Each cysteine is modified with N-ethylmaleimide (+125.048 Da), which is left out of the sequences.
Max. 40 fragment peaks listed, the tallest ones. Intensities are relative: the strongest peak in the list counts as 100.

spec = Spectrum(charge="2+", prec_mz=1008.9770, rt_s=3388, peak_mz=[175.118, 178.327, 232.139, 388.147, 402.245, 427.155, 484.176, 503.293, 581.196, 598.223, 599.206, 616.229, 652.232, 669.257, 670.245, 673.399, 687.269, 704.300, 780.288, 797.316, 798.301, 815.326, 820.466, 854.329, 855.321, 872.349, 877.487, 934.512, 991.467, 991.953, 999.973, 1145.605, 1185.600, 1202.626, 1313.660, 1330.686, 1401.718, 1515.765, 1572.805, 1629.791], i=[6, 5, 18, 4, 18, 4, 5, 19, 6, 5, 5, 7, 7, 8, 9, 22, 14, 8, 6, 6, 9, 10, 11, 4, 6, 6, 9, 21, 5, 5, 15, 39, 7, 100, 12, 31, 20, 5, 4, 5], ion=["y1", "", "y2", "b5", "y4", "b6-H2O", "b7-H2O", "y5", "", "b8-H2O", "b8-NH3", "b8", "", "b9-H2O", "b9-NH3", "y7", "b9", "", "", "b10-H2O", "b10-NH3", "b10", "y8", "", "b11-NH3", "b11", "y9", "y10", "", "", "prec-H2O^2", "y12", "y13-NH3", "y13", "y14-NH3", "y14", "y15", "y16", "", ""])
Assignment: SGGGEGGNAQGPNGGFGLTGLGR, near certain
Molecular formula: C82H129N29O31
Matched intensity: 89%
From protein: ATP synthase subunit D-domain containing protein (FGENESH: predicted gene_6.429, A0A0K3CK91)
Protein positions: 115-137
Precursor neutral mass: 2015.939 Da
Order not shown by the fragments: S1-E5, P12-N13, G17-L18, G20-L21

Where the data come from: Organisms in this study: Yarrowia lipolytica and Rhodotorula toruloides. Conditions of this sample: strain: IFO0880; material: cells; method: label-free data-dependent acquisition, Orbitrap Fusion Lumos. The digest was prepared with trypsin. Ions fragmented via HCD.